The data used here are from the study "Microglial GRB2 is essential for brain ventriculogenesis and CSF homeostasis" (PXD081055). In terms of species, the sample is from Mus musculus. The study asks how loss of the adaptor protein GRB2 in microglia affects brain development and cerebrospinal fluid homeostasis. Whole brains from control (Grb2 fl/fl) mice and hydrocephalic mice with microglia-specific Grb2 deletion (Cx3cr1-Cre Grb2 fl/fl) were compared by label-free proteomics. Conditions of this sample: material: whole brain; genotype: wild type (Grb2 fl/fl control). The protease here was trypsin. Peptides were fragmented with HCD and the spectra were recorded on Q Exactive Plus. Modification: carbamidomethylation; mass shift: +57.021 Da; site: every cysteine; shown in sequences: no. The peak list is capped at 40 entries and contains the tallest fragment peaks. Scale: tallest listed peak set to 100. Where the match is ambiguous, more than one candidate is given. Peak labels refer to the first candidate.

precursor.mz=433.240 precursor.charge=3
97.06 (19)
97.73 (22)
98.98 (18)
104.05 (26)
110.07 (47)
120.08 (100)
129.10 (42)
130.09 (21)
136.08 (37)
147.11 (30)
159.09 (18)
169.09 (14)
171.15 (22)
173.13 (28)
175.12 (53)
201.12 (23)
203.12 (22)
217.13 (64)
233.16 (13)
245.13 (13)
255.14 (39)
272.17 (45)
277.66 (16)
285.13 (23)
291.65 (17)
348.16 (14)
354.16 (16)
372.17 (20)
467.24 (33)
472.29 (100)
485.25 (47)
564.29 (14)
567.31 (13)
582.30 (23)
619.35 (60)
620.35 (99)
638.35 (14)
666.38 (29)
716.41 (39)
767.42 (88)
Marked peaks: y1 at 175.12, y2 at 272.17, y4 at 472.29, y5 at 619.35, y6 at 716.41, b2 at 285.13, b3 at 372.17, b4 at 485.25, b5 at 582.30, b5²⁺ at 291.65, y2-NH3 at 255.14, y10-NH3²⁺ at 567.31, b3-H2O at 354.16, b4-H2O at 467.24, b5-H2O at 564.29, internal-SL-CO at 173.13, internal-SL at 201.12, internal-PF-CO at 217.13, internal-PF at 245.13, immonium H at 110.07, immonium F at 120.08
Candidate: FHSLPPFSIPR - 99%
Modifications: none | Elemental formula: C63H92N16O14 | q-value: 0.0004 | Stretches of unproven order: F1-H2, S8-I9